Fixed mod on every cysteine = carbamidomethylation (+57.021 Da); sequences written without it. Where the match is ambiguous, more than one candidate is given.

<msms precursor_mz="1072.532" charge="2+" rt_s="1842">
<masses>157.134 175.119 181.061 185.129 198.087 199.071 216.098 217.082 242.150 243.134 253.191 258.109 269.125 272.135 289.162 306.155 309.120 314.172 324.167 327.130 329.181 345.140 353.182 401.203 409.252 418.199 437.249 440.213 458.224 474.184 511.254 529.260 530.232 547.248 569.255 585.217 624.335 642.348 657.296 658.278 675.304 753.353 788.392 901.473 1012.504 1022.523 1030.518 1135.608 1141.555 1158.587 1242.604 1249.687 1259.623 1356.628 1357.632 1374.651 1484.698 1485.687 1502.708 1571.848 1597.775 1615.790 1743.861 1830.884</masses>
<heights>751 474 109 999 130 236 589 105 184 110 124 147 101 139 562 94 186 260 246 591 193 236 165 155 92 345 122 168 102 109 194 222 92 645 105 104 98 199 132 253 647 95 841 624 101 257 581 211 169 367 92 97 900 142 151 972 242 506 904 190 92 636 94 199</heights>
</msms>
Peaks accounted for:
175.119  y1 +R
289.162  y2 +N
547.248  y4 +EE
675.304  y5 +Q
788.392  y6 +L
901.473  y7 +L
1030.518  y8 +E
1158.587  y9 +Q
1259.623  y10 +T
1374.651  y11 +D
1502.708  y12 +Q
1615.790  y13 +L
1743.861  y14 +Q
1830.884  y15 +S
185.129  b2 +AL
314.172  b3 +E
401.203  b4 +S
529.260  b5 +Q
642.348  b6 +L
272.135  y2-NH3
657.296  y5-H2O
658.278  y5-NH3
1012.504  y8-H2O
1141.555  y9-NH3
1242.604  y10-NH3
1356.628  y11-H2O
1357.632  y11-NH3
1484.698  y12-H2O
1485.687  y12-NH3
511.254  b5-H2O
624.335  b6-H2O
157.134  a2
198.087  int(SQ-H2O)
199.071  int(ES-H2O)
216.098  int(SQ)
217.082  int(ES)
242.150  int(QL)
243.134  int(LE)
258.109  int(QE)
327.130  int(ESQ-H2O)
329.181  int(SQL)
345.140  int(ESQ)
458.224  int(LESQ)
474.184  int(DTQE)
Proposed peptide: ALESQLQDTQELLQEENR
Chance of being right: 0.99
Elemental formula: C88H146N26O36; Monoisotopic mass: 2143.0393 Da; Bonds covered: 15 of 17; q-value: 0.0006; Source protein: Myosin-9 (MYH9, P35579); Protein's organism: Homo sapiens; Precursor neutral mass: 2143.049 Da; Residues the ladder does not order: A1-L2

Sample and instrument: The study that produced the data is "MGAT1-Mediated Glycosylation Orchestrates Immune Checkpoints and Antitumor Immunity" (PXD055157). Biological source: Homo sapiens. The sample: strain: MDA-MB-468; material: cell lysate; extract: anti-Flag immunopurification, on-bead digest. The digesting enzyme was trypsin. Fragment spectra were generated by HCD and measured on Q Exactive Plus.